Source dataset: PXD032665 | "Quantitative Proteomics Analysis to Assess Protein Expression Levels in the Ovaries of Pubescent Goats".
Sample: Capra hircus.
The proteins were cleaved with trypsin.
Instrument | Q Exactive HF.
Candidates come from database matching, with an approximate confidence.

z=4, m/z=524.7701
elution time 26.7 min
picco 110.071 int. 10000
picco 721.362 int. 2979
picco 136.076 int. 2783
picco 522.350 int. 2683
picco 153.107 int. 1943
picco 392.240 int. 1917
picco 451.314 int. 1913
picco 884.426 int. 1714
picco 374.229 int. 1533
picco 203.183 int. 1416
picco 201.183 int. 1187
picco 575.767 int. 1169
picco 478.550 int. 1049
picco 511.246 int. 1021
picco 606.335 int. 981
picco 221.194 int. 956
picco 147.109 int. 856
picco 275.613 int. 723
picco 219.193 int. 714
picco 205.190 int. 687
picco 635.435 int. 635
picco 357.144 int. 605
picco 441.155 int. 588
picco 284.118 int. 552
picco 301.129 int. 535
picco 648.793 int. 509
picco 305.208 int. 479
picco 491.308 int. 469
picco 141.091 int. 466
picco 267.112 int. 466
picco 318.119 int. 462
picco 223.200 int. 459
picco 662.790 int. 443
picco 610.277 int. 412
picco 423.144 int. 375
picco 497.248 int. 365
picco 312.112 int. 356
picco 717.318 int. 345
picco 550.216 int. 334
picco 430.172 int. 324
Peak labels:
451.314: y1
522.350: y2
635.435: y3
392.240: b1
491.308: b2
606.335: b3
721.362: b4
884.426: b5
511.246: b6^2
575.767: b7^2
662.790: b8^2
284.118: internal C[+71.0371]H-28
301.129: internal YH
312.112: internal C[+71.0371]H
423.144: internal HEC[+71.0371]-18
430.172: internal YHE
441.155: internal HEC[+71.0371]
110.071: imm(H)
136.076: imm(Y)
305.208: cleaved tag
Best hit: [+304.2054]-SVDDYHEC[+71.0371]HLAK[+304.2054]
Probability correct: 0.90
Monoisotopic mass: 2095.0618 Da | Explained intensity: 67% | Backbone bonds with an ion: 11 of 11 | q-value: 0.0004